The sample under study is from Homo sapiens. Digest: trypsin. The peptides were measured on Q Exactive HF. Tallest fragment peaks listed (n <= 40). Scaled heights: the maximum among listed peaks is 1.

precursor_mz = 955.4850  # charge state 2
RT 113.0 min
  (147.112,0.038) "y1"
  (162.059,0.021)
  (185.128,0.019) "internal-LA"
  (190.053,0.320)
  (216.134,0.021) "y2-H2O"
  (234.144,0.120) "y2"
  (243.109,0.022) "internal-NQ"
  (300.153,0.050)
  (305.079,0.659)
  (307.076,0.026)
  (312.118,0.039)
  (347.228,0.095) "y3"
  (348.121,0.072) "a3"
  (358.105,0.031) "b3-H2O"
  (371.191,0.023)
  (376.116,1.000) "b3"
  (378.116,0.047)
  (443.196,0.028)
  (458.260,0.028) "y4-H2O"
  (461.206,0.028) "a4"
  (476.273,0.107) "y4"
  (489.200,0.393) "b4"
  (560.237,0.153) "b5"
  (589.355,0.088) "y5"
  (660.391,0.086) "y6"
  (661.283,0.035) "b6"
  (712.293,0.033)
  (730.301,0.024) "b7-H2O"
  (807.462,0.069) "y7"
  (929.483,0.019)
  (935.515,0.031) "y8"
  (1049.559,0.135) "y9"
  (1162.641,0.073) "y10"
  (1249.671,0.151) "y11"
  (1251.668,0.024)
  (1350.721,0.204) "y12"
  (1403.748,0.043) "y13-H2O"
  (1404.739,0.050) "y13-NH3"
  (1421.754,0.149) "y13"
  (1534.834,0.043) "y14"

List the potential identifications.
[+42.0106]-MDSLATSINQFALELSK
How sure: confident

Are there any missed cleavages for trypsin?
The peptide contains none.

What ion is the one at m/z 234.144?
At m/z 234.144 the ion is y2, which denotes the last 2 residues (SK), charge 1+.

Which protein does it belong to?
Serpin B10 (SERPINB10, P48595), residues 1 to 17.

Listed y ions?
y1, y2, y3, y4, y5, y6, y7, y8, y9, y10, y11, y12, y13 and y14.